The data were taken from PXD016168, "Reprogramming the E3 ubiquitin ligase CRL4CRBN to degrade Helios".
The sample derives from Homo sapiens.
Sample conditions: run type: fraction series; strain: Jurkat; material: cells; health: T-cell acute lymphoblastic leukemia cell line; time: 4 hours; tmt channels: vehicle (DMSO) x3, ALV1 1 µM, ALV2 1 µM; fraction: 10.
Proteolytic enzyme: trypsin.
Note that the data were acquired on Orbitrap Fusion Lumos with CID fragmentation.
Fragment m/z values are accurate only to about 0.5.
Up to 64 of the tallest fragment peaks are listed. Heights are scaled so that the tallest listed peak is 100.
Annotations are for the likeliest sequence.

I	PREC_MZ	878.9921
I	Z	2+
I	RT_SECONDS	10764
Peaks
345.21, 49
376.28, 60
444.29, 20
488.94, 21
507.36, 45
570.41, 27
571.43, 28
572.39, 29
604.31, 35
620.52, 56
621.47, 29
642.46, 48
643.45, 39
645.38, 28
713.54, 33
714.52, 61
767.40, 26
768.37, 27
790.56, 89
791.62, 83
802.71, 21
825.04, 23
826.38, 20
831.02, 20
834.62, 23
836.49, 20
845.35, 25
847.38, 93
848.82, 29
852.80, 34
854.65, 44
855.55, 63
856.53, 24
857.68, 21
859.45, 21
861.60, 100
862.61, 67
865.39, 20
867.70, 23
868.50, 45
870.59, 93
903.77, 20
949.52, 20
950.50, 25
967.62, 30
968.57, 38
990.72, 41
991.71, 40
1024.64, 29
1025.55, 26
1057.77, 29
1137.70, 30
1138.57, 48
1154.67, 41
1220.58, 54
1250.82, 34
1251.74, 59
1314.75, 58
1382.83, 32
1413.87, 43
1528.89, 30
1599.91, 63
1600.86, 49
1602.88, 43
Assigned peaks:
| m/z | ion |
|---|---|
| 790.56 | y5 |
| 376.28 | y1 |
| 620.52 | y3 |
| 345.21 | b1 |
| 507.36 | y2 |
| 990.72 | y7 |
| 604.31 | b3 |
| 1250.82 | b9 |
| 967.62 | b6 |
| 1137.70 | b8 |
| 621.47 | y3 13C |
| 1024.64 | b7 |
| 767.40 | b4 |
| 903.77 | y6 |
| 444.29 | b2 |
| 949.52 | b6-H2O |
| 836.49 | b5-H2O |
Assignment: (+229.16)-DVC(+57.02)YSIGLIMK(+229.16)
Match confidence: 99%
Molecular formula: C73[13C]8H135N15[15N]2O21S2
Mass error: +1.6 ppm
Matched intensity: 25%
Cleavages seen: 10 of 10
Protein's organism: Homo sapiens
Neutral mass: 1755.970 Da